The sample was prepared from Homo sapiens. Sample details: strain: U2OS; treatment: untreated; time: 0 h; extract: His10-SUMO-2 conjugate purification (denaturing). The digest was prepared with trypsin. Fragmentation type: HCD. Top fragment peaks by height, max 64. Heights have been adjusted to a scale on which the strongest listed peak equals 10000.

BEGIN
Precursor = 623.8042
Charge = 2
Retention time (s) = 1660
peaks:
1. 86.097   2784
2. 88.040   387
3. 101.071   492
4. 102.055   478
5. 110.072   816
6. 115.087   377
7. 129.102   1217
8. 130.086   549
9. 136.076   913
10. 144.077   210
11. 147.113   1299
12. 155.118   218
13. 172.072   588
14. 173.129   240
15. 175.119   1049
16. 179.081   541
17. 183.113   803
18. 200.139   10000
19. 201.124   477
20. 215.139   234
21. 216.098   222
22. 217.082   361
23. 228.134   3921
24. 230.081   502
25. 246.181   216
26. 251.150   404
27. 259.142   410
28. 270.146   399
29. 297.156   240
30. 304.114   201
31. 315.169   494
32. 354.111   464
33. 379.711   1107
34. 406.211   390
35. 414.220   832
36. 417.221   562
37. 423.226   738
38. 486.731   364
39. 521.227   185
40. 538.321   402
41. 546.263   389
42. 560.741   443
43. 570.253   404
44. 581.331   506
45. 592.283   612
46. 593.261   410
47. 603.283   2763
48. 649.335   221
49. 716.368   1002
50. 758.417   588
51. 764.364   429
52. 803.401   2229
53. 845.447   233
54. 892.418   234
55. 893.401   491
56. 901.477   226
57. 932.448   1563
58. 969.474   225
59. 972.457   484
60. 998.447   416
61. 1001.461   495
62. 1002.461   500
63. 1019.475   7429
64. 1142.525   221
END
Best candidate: NISESLGEQNR
Confidence: 99%
Alternatives: none close
PTMs: none
Chemical formula: C49H83N17O21
Theoretical neutral mass: 1245.5949 Da
Share of listed intensity explained: 66%
Protein match: DNA endonuclease RBBP8 (RBBP8, Q99708)
Position in protein: 411-421
Taxon: Homo sapiens
Order not fixed by the main ion series: N1-I2, Q9-N10
Assigned peaks: 86.10 (L/I immonium) | 101.07 (Q immonium) | 102.06 (E immonium) | 173.13 (internal IS-CO) | 175.12 (y(1)) | 183.11 (internal IS-H2O) | 200.14 (a(2)) | 201.12 (internal IS) | 217.08 (internal SE) | 228.13 (b(2)) | 297.16 (b(3)-H2O) | 304.11 (internal SES) | 315.17 (b(3)) | 417.22 (y(3)) | 546.26 (y(4)) | 603.28 (y(5)) | 716.37 (y(6)) | 803.40 (y(7)) | 932.45 (y(8)) | 1001.46 (y(9)-H2O) | 1002.46 (y(9)-H2O isotope) | 1019.48 (y(9))